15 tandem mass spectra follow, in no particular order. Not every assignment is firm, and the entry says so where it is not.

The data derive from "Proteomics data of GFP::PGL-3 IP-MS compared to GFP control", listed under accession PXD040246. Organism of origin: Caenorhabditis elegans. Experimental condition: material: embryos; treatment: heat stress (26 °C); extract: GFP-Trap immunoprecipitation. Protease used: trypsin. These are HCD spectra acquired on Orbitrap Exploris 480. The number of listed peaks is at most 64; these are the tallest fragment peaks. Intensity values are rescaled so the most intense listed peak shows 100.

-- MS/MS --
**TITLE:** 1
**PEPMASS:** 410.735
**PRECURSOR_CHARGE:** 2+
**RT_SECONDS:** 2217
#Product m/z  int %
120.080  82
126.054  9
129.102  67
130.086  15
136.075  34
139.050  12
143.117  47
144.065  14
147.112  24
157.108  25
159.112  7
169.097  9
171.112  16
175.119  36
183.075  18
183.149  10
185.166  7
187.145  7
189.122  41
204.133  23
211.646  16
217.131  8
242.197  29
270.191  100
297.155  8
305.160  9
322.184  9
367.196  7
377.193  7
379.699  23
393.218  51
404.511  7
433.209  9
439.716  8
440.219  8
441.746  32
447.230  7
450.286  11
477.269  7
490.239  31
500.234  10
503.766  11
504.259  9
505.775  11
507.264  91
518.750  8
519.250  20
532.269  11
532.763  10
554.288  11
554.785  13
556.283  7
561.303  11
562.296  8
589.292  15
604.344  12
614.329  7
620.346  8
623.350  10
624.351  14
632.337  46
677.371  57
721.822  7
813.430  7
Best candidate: not identified

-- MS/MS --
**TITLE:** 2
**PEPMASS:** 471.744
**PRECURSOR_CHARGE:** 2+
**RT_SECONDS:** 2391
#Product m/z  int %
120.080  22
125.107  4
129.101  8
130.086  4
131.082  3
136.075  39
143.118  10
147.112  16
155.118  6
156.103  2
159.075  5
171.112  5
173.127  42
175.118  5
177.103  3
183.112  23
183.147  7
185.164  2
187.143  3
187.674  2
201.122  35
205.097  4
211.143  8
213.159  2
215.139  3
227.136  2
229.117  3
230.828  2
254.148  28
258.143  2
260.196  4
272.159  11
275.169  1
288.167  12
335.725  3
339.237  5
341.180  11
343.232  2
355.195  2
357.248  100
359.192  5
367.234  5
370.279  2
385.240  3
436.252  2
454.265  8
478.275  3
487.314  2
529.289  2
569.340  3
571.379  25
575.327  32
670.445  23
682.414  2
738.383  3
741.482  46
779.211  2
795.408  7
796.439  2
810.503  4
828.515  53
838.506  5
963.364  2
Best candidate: FGYPGFVR, 80% / something unlisted, 20%
Labelled peaks: {"120.080": "imm(F)", "136.075": "imm(Y)", "175.118": "y1", "177.103": "a2", "205.097": "b2", "288.167": "y5^2+", "478.275": "y4", "575.327": "y5", "738.383": "y6", "795.408": "y7"}

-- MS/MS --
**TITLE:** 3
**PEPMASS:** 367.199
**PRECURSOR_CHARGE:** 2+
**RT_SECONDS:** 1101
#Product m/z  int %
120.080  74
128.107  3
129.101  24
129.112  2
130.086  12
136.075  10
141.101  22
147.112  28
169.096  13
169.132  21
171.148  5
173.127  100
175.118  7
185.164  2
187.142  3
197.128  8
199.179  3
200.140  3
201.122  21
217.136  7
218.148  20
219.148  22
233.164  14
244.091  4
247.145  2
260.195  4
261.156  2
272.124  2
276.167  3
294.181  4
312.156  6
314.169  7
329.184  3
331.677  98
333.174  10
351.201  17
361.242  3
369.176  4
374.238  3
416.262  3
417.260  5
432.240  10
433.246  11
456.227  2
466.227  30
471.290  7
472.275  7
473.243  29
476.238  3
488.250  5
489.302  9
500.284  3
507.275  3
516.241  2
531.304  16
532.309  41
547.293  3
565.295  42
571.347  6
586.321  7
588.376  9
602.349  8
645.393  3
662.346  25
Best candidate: APVDGFK, 98%
Modifications: none
Chemical formula: C34H52N8O10
Intensity explained: 49%
Backbone bonds with an ion: 6 of 6
Source protein: E3 ubiquitin-protein ligase etc-1 (etc-1, O17736)
Labelled peaks: {"120.080": "imm(F)", "129.101": "y1-18", "130.086": "y1-17", "141.101": "a2", "147.112": "y1", "169.096": "b2", "169.132": "internal PV-28", "197.128": "internal PV", "272.124": "internal VDG", "276.167": "y2-18", "294.181": "y2", "312.156": "internal PVD", "331.677": "y6^2+", "351.201": "y3", "369.176": "internal PVDG", "466.227": "y4", "516.241": "internal PVDGF", "565.295": "y5", "662.346": "y6"}

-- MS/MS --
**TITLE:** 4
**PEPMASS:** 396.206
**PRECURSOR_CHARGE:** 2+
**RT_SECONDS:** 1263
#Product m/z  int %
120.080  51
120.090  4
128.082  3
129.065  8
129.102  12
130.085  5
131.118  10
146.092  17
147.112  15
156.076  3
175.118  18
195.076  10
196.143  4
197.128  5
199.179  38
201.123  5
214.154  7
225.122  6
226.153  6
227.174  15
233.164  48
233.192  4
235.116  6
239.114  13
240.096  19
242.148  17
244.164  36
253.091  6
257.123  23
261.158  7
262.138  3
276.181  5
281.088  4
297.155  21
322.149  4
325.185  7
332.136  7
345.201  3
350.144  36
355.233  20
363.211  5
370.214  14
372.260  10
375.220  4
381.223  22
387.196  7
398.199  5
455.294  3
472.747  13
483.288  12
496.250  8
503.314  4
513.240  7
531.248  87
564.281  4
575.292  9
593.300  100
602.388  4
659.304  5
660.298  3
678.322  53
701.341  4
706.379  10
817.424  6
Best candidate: LFGSPDR, 35% / something unlisted, 65%
Labelled peaks: {"120.080": "imm(F)", "175.118": "y1", "233.164": "a2", "257.123": "y5-18^2+", "261.158": "b2", "387.196": "y3", "513.240": "y5-18", "531.248": "y5", "678.322": "y6"}

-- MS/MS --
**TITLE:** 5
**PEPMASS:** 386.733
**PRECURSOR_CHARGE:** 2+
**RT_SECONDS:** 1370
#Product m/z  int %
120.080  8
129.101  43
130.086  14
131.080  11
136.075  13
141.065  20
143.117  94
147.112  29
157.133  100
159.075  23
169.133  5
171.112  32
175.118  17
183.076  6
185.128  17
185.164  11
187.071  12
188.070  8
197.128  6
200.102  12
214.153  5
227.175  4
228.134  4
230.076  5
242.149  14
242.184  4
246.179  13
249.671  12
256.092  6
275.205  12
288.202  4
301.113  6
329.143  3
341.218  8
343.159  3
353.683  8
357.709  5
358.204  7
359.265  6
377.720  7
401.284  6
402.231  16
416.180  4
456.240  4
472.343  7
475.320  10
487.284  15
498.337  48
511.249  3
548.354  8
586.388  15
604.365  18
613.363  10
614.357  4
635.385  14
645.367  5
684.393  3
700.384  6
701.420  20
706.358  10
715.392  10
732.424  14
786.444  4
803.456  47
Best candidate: ADNLLVK, 95%
Modifications: none
Chemical formula: C34H61N9O11
Intensity explained: 21%
Backbone bonds with an ion: 6 of 6
Source protein: non-specific serine/threonine protein kinase (CELE_W04B5.5, Q9UA62)
Labelled peaks: {"129.101": "y1-18", "130.086": "y1-17", "147.112": "y1", "159.075": "a2", "187.071": "b2", "246.179": "y2", "301.113": "b3", "359.265": "y3", "377.720": "p-18^2+", "472.343": "y4", "586.388": "y5", "684.393": "y6-17", "701.420": "y6"}

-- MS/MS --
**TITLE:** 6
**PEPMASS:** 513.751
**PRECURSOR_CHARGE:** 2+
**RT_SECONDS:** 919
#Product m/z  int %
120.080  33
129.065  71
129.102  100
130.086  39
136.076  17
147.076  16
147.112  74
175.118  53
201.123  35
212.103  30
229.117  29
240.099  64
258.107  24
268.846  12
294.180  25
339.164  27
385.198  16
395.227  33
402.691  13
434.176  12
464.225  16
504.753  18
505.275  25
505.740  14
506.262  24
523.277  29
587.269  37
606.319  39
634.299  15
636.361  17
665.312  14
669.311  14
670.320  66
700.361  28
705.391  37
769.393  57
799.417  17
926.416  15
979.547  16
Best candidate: EQVM(+15.99)QTFK, 98%
Modifications: oxidation on M4
Chemical formula: C44H71N11O15S
Intensity explained: 56%
Backbone bonds with an ion: 5 of 7
Source protein: Pre-mRNA-processing factor 19 (prp-19, Q10051)
Labelled peaks: {"120.080": "imm(F)", "129.102": "y1-18", "130.086": "y1-17", "147.112": "y1", "240.099": "b2-18", "258.107": "b2", "294.180": "y2", "339.164": "b3-18", "385.198": "y6^2+", "395.227": "y3", "505.275": "y4-18", "506.262": "y4-17", "606.319": "y5-64", "670.320": "y5", "705.391": "y6-64", "769.393": "y6"}

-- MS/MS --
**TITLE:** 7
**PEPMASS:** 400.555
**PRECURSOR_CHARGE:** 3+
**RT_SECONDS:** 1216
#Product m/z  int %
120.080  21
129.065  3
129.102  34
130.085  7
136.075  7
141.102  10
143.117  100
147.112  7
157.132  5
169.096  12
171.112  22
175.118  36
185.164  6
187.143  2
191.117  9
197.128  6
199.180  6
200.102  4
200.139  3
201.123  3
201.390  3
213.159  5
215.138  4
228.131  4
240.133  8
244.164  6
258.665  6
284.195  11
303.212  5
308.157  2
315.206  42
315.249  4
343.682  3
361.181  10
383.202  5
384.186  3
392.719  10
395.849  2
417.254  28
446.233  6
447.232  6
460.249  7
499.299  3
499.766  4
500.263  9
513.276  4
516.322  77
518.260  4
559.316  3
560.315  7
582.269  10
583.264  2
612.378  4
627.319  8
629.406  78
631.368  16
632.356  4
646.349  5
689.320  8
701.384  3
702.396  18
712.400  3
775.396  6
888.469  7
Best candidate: not identified

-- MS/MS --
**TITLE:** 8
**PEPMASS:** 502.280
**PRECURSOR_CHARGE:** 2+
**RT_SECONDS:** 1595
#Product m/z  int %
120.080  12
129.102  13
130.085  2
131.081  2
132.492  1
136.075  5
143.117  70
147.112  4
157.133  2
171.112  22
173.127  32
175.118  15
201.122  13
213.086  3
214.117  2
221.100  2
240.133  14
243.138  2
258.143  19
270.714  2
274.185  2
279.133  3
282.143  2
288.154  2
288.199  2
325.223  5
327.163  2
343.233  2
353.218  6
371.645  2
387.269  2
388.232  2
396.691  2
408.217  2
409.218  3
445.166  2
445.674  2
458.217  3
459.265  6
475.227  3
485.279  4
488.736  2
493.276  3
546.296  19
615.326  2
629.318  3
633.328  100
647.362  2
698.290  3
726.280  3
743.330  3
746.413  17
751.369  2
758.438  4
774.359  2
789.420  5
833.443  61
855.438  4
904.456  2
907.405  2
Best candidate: GISISSANVR, 99%
Modifications: none
Chemical formula: C41H74N14O15
Intensity explained: 76%
Backbone bonds with an ion: 8 of 9
Source protein: Exportin-T (xpo-3, W6RQY2)
Labelled peaks: {"143.117": "a2", "171.112": "b2", "173.127": "internal IS-28", "175.118": "y1", "201.122": "internal IS", "214.117": "internal NV", "240.133": "b3-18", "258.143": "b3", "274.185": "y2", "288.154": "internal SIS", "353.218": "b4-18", "388.232": "y3", "408.217": "y8-18^2+", "459.265": "y4", "493.276": "p-18^2+", "546.296": "y5", "633.328": "y6", "746.413": "y7", "833.443": "y8"}

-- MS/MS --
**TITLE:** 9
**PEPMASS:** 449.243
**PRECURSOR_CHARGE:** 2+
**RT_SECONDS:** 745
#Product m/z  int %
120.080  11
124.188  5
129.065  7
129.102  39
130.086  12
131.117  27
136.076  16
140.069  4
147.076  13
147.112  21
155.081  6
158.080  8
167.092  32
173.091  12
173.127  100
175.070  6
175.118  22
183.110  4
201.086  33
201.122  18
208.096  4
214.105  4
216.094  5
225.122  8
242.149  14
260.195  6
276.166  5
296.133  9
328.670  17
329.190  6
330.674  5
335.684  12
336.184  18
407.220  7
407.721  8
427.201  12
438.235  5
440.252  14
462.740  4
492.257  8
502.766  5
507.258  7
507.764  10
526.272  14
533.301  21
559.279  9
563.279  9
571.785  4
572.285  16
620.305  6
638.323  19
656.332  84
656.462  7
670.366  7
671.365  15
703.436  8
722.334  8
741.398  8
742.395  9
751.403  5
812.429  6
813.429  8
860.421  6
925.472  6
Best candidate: LQPTEGPR, 70% / something unlisted, 30%
Labelled peaks: {"175.118": "y1", "225.122": "b2-17", "242.149": "b2", "328.670": "y6^2+", "329.190": "y3", "440.252": "b4", "559.279": "y5", "638.323": "y6-18", "656.332": "y6"}

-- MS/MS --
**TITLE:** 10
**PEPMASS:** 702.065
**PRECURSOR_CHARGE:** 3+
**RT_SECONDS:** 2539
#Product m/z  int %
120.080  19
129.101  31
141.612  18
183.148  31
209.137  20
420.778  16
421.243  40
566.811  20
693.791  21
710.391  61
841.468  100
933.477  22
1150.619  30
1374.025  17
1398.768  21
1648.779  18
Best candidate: QRPISQPITEIPEGIVAQK, 60% / something unlisted, 40%
Labelled peaks: {"129.101": "y1-18", "421.243": "y8^2+", "566.811": "b10-18^2+", "710.391": "b6", "841.468": "y8", "1150.619": "b10"}

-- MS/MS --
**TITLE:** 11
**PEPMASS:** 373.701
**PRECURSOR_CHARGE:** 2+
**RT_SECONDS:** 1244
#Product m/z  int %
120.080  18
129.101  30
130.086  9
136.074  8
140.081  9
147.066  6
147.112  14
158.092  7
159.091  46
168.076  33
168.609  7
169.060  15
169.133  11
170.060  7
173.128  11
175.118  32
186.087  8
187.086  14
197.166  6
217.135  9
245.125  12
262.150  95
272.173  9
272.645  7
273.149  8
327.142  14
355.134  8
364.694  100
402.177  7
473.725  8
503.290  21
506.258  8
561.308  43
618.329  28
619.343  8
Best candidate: no peptide assigned

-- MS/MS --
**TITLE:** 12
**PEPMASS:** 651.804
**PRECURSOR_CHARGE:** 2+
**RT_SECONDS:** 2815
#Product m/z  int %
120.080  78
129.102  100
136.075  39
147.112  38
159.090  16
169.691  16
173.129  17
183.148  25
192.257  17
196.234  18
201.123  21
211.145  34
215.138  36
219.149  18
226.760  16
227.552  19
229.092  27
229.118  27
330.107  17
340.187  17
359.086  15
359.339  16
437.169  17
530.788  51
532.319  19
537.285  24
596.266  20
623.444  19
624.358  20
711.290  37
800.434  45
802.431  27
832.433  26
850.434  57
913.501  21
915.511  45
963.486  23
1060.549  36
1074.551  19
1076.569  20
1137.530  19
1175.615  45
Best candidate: no reliable match

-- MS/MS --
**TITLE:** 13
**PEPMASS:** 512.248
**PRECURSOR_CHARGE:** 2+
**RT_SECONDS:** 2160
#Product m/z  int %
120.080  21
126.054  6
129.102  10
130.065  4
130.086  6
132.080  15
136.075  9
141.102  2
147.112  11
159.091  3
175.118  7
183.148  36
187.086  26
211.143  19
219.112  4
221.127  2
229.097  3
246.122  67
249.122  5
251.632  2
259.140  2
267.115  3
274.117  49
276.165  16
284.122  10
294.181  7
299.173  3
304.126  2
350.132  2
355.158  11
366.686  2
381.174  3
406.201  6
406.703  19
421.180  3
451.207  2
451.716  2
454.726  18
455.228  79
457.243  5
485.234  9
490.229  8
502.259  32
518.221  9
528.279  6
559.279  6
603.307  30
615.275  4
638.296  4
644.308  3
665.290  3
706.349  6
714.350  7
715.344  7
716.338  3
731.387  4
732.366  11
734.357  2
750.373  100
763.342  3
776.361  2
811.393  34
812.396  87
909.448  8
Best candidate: SWFTPETR, 75% / something unlisted, 25%
Labelled peaks: {"120.080": "imm(F)", "159.091": "imm(W)", "175.118": "y1", "246.122": "a2", "251.632": "y4^2+", "259.140": "y2-17", "274.117": "b2", "276.165": "y2", "366.686": "y6-18^2+", "421.180": "b3", "485.234": "y4-17", "502.259": "y4", "603.307": "y5", "732.366": "y6-18", "750.373": "y6"}

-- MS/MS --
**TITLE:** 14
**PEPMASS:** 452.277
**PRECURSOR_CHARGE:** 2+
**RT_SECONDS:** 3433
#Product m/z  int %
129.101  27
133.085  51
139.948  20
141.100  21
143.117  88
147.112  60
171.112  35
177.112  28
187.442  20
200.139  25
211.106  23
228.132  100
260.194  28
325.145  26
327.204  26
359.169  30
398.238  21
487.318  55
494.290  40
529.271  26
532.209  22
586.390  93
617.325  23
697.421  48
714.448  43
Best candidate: none found

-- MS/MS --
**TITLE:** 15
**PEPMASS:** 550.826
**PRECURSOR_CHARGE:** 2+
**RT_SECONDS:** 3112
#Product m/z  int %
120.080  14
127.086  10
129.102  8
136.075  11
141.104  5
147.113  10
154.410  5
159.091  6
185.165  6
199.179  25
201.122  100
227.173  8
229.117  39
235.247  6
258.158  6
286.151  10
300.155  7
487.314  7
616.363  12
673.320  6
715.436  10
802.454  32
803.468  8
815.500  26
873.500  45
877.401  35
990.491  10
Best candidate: no peptide assigned